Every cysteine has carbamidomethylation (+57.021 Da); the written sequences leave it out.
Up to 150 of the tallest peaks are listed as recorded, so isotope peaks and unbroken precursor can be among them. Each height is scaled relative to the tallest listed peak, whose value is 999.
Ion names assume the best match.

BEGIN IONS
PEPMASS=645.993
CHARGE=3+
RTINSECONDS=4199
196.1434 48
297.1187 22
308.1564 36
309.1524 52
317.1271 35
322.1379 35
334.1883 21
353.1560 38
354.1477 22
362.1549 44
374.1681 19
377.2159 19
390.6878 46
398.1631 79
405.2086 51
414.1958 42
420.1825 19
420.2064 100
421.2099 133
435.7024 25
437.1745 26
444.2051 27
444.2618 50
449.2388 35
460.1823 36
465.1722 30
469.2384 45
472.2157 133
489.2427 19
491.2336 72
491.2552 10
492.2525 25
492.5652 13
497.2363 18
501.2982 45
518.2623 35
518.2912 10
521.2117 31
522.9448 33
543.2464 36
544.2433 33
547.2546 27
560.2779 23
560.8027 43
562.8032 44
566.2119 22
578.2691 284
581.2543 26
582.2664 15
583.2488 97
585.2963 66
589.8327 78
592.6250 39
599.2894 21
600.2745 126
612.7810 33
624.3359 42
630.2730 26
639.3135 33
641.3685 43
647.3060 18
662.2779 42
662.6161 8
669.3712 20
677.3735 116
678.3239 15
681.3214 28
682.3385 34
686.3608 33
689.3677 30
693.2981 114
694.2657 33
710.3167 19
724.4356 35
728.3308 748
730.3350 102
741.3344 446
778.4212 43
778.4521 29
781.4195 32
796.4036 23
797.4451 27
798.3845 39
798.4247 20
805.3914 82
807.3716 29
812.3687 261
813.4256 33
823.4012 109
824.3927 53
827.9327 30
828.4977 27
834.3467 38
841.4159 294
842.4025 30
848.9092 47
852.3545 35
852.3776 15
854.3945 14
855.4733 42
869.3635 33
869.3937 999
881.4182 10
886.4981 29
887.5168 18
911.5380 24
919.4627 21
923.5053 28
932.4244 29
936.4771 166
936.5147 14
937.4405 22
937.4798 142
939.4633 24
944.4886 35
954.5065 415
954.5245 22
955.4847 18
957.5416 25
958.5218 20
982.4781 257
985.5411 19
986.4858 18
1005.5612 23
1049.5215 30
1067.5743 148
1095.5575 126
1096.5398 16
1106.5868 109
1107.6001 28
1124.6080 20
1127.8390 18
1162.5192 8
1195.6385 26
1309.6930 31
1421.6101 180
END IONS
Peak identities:
* 420.2064 = y3 +MNR
* 491.2336 = y4 +A
* 578.2691 = y5 +S
* 741.3344 = y6 +Y
* 812.3687 = y7 +A
* 869.3937 = y8 +G
* 982.4781 = y9 +L
* 1095.5575 = y10 +L
* 472.2157 = b5
* 600.2745 = b6 +Q
* 728.3308 = b7 +Q
* 841.4159 = b8 +L
* 954.5065 = b9 +L
* 1067.5743 = b10 +L
* 1124.6080 = b11 +G
* 1195.6385 = b12 +A
* 852.3545 = y8-NH3
* 297.1187 = b3-NH3
* 398.1631 = b4-NH3
* 582.2664 = b6-H2O
* 583.2488 = b6-NH3
* 710.3167 = b7-H2O
* 823.4012 = b8-H2O
* 824.3927 = b8-NH3
* 936.4771 = b9-H2O
* 1106.5868 = b11-H2O
* 813.4256 = a8
* 317.1271 = internal AMN
* 322.1379 = internal AYS
* 937.4798 = b9-H2O isotope
Suggested sequence: QGQTGQQLLLGAYSAMNR, probability 0.99
Calculated mass: 1934.9632 Da
Cleavages seen: 11 of 17
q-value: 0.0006
Precursor neutral mass: 1934.957 Da
Cleavage: one end was not made by the enzyme
Order taken from the database: Q1-G5, M16-R18

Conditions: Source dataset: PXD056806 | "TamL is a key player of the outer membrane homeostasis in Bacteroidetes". Source species: Flavobacterium johnsoniae. Sample details: medium: CYE medium. The proteins underwent trypsin digestion. Instrument: timsTOF Pro.